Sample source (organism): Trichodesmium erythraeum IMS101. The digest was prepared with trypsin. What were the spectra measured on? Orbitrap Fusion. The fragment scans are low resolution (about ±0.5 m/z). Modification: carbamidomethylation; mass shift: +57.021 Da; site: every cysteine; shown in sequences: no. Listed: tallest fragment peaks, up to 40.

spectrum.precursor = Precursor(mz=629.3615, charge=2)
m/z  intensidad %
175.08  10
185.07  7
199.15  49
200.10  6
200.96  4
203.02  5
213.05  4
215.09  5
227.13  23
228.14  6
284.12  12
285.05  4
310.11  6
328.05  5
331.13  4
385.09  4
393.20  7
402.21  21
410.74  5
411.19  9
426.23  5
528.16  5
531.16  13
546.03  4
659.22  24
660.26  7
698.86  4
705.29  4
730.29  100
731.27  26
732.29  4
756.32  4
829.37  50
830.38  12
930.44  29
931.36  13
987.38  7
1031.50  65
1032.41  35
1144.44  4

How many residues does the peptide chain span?
It contains 12 residues.

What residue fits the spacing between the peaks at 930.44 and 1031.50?
Peak-to-peak difference 101.06; matches threonine (T), residue mass 101.05.

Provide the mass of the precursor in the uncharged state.
Subtract 1.00728 from the m/z and multiply the result by 2: 1256.708 Da.

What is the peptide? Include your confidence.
{"LITTVAQEAGVR": "99%"}

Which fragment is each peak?
175.08 y1, 199.15 a2, 227.13 b2, 310.11 b3-H2O, 328.05 b3, 331.13 y3, 385.09 y4-NH3, 402.21 y4, 411.19 b4-H2O, 528.16 b5, 531.16 y5, 659.22 y6, 660.26 y6 iso1, 730.29 y7, 731.27 y7 iso1, 829.37 y8, 830.38 y8 iso1, 930.44 y9, 931.36 y9 iso1, 1031.50 y10, 1032.41 y10 iso1, 1144.44 y11

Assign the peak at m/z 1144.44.
Identity of m/z 1144.44: y11 - the last 11 residues (ITTVAQEAGVR), charge 1+.

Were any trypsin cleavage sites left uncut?
None were missed.

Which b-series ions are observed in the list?
b2, b3 and b5.